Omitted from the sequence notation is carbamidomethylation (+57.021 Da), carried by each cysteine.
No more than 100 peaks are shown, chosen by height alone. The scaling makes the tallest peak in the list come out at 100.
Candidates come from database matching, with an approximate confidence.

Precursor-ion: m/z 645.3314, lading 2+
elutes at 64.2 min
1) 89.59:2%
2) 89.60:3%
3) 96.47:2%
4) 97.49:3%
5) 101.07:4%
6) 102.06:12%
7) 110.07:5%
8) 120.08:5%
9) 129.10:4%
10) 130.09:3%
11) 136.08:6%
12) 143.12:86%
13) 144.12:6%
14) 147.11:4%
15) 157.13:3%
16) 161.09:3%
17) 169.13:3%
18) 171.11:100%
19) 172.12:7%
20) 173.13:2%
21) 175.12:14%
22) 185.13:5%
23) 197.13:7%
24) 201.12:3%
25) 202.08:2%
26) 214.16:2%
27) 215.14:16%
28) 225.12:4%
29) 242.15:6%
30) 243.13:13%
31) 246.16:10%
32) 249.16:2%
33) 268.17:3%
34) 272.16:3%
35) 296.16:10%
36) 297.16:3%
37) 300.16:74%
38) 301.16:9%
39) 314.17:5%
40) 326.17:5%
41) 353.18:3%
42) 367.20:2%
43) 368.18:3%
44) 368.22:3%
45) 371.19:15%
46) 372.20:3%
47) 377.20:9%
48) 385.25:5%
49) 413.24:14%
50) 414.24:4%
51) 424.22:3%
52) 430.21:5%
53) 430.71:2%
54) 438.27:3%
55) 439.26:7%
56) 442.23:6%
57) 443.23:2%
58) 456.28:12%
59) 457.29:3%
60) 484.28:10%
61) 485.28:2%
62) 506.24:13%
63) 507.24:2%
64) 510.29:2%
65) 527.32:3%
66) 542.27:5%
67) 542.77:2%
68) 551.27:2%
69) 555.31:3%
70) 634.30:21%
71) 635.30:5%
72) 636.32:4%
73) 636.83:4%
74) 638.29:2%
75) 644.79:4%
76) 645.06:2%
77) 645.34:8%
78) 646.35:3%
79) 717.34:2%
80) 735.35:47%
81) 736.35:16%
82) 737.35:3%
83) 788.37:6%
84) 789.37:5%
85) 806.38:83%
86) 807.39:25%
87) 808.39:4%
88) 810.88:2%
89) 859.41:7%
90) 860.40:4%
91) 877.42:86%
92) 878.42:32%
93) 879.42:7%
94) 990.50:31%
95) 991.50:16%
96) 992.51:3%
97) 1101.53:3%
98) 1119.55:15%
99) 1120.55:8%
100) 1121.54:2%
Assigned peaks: y1 175.12 | y2 246.16 | y3 377.20 | y4 506.24 | y5 634.30 | y6 735.35 | y6++ 368.18 | y7 806.38 | y8 877.42 | y9 990.50 | y10 1119.55 | b2 171.11 | b3 300.16 | b4 413.24 | b5 484.28 | b6 555.31 | y6-H2O 717.34 | y7-H2O 788.37 | y8-H2O 859.41 | y8-H2O++ 430.21 | y10-H2O 1101.53 | y10-H2O++ 551.27 | a2 143.12 | a3 272.16 | a4 385.25 | a5 456.28 | a6 527.32 | parent-H2O++ 636.32 | internal-LA-CO 157.13 | internal-LA 185.13 | internal-IE-CO 215.14 | internal-IE-H2O 225.12 | internal-IE 243.13 | internal-ELA-H2O 296.16 | internal-ELA 314.17 | immonium Q 101.07 | immonium E 102.06 | a2 M+1 144.12 | b2 M+1 172.12 | internal-ELA-H2O M+1 297.16 | b3 M+1 301.16 | b4 M+1 414.24 | y8-H2O++ M+1 430.71 | a5 M+1 457.29 | b5 M+1 485.28 | y4 M+1 507.24 | y5 M+1 635.30 | y6 M+1 736.35 | y7 M+1 807.39 | y7 M+2 808.39 | y8-H2O M+1 860.40 | y8 M+1 878.42 | y8 M+2 879.42 | y9 M+1 991.50 | y9 M+2 992.51 | y10 M+1 1120.55
Best hit: GIELAATQEMAR - very strong, 99%
Mods: none; Chemical formula: C53H92N16O19S; Precursor mass error: +2.9 ppm; Share of listed intensity explained: 84%; Bonds covered: 10 of 11; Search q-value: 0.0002

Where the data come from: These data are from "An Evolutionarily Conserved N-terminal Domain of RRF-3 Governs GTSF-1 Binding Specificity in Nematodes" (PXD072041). Species listed for the study: Caenorhabditis briggsae and Pristionchus pacificus. Sample details: material: whole animals (gravid adults); genotype: wild type; treatment: IgG control (rabbit IgG); time: adult; extract: immunoprecipitation. Protease used: trypsin. Fragmentation: HCD; instrument: Q Exactive Plus.